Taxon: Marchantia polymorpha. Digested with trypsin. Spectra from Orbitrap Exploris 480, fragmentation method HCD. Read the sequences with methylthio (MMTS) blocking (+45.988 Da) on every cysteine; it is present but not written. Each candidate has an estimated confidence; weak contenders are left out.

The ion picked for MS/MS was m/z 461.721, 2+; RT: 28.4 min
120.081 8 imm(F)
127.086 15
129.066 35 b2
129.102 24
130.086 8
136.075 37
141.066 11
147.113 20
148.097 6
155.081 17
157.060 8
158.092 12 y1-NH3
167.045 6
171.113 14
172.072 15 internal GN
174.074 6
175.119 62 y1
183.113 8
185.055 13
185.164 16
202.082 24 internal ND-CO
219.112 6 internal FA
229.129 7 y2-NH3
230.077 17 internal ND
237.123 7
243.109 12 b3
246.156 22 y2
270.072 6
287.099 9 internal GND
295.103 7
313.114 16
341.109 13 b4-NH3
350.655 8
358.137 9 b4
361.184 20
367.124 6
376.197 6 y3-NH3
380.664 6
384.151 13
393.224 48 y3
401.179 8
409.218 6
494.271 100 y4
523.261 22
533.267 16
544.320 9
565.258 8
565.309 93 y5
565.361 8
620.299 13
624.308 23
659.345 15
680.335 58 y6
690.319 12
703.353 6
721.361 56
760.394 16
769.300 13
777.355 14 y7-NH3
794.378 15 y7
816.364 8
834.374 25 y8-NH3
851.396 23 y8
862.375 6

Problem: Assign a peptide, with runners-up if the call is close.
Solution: AGNDATFAR
Estimated confidence: 0.99
Lower-ranked matches: none found

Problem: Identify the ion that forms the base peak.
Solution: m/z 494.271 is identified as y4, representing the last 4 residues (TFAR), charge 1+.

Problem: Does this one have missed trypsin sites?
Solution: No site was missed.

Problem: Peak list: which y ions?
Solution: y1, y2, y3, y4, y5, y6, y7 and y8.

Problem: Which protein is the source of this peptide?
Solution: Uncharacterized protein (AXG93_48s1110, A0A176VWI1), residues 1133 to 1141; number of other genes with the same peptide: 1.